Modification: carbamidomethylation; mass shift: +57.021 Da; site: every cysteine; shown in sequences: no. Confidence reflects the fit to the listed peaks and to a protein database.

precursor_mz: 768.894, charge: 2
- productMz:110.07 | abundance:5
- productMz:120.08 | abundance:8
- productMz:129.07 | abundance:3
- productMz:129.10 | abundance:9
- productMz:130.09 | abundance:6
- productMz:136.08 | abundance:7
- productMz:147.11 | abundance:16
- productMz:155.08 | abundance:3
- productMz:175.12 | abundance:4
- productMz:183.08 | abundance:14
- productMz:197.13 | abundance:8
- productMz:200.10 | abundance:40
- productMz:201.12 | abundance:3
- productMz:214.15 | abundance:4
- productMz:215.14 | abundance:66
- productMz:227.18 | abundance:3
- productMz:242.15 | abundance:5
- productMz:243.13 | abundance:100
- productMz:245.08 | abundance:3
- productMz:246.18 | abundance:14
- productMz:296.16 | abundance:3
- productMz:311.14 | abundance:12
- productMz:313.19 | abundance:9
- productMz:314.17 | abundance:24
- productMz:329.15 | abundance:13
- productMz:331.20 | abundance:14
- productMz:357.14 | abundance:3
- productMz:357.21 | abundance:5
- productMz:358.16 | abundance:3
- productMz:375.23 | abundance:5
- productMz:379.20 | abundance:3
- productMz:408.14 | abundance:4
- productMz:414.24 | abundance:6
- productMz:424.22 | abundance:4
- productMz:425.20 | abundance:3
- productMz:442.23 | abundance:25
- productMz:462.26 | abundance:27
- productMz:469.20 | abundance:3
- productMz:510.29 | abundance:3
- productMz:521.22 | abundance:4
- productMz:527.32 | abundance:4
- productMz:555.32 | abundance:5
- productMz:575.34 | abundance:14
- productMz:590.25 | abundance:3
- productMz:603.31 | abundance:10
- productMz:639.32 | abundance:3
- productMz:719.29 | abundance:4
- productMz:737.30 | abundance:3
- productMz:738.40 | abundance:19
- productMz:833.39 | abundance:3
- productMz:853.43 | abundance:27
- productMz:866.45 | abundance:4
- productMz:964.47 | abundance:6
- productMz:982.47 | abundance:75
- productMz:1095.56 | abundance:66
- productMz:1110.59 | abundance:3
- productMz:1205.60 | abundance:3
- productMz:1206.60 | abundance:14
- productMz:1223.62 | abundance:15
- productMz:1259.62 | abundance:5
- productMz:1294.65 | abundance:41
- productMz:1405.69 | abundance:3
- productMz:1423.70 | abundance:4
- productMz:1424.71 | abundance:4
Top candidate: LEAQIEDYLSEVK
Match confidence: very strong
Mods: none
Share of listed intensity explained: 88%
Backbone bonds with an ion: 12 of 12
Residues whose order the peaks leave open: none
Matched peaks: {"147.11": "y1", "246.18": "y2", "375.23": "y3", "462.26": "y4", "575.34": "y5", "738.40": "y6", "853.43": "y7", "982.47": "y8", "1095.56": "y9", "1223.62": "y10", "1294.65": "y11", "1423.70": "y12", "243.13": "b2", "314.17": "b3", "442.23": "b4", "555.32": "b5", "129.10": "y1-18", "130.09": "y1-17", "357.21": "y3-18", "964.47": "y8-18", "1205.60": "y10-18", "1206.60": "y10-17", "603.31": "y10-18(2+)", "639.32": "y11-17(2+)", "1405.69": "y12-18", "296.16": "b3-18", "424.22": "b4-18", "425.20": "b4-17", "215.14": "a2", "414.24": "a4", "527.32": "a5", "200.10": "int AQ", "201.12": "int LS", "214.15": "int QI-28", "242.15": "int QI", "245.08": "int ED", "311.14": "int EAQ-18", "313.19": "int AQI", "329.15": "int EAQ", "358.16": "int IED", "408.14": "int EDY", "521.22": "int IEDY", "136.08": "imm(Y)", "1424.71": "y12 iso1"}

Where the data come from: Species: Photorhabdus laumondii. Proteins were subjected to digestion with trypsin. Acquisition instrument: Q Exactive.